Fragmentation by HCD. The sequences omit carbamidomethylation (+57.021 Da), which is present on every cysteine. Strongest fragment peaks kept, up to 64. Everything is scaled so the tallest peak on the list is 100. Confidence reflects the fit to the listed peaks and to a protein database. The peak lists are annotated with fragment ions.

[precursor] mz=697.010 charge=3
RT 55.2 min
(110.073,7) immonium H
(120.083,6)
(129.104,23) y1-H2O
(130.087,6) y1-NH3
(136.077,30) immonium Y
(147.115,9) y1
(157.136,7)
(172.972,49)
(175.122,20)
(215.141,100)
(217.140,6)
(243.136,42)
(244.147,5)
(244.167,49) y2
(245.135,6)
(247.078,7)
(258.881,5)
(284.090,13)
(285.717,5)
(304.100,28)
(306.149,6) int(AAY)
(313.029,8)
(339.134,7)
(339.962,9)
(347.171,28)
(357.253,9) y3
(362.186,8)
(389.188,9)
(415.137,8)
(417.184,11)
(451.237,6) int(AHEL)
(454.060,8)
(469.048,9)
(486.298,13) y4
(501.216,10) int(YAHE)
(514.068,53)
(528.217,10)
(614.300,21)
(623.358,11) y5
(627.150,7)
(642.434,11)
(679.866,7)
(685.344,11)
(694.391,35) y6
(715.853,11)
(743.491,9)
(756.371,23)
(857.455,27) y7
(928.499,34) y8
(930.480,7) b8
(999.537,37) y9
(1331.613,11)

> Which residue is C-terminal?
Lysine (K).

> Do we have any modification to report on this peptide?
Yes, it carries oxidation on M6.

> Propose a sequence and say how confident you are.
RIEGDM[Oxidation]IVCAAYAHELPK, 99%